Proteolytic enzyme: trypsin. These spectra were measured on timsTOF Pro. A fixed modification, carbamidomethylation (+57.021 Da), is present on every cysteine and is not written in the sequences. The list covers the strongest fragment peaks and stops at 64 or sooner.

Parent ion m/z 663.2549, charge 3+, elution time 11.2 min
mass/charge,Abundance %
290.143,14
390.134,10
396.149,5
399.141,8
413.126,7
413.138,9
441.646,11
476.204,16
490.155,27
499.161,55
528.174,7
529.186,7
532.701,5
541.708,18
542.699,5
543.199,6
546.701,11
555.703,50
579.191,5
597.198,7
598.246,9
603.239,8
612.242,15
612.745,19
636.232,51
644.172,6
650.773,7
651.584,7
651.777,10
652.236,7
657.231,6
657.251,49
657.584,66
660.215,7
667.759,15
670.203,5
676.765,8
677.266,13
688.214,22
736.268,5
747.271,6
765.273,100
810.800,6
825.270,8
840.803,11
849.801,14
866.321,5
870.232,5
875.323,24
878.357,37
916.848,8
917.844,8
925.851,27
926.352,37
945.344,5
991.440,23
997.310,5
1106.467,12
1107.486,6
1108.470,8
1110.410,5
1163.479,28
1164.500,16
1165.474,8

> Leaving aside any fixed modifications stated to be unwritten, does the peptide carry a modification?
No, there is none to report.

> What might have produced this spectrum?
1. HTECCHGDLLECADDR - confident, 99%

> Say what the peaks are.
y2 290.143; y4 476.204; y5 636.232; y6 765.273; y7 878.357; y8 991.440; y9 1106.467; y10 1163.479; y11²⁺ 650.773; y13²⁺ 810.800; y14²⁺ 875.323; y15²⁺ 925.851; b4 528.174; b5 688.214; b6 825.270; b6²⁺ 413.138; b7²⁺ 441.646; b8 997.310; b8²⁺ 499.161; b9 1110.410; b9²⁺ 555.703; b10²⁺ 612.242; b11²⁺ 676.765; b14²⁺ 849.801; y6-H2O 747.271; y14-H2O²⁺ 866.321; y15-H2O²⁺ 916.848; b5-H2O 670.203; b8-H2O²⁺ 490.155; b9-H2O²⁺ 546.701; b10-H2O²⁺ 603.239; b11-H2O²⁺ 667.759; b14-H2O²⁺ 840.803; a5 660.215; p-H2O³⁺ 657.251; p-NH3³⁺ 657.584; b10²⁺ iso1 612.745; b11²⁺ iso1 677.266; y15²⁺ iso1 926.352

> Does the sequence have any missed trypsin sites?
None present.

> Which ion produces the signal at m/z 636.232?
m/z: 636.232 | Ion: y5 | Description: the last 5 residues (CADDR), charge 1+

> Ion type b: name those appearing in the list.
b4, b5, b6, b7, b8, b9, b10, b11 and b14.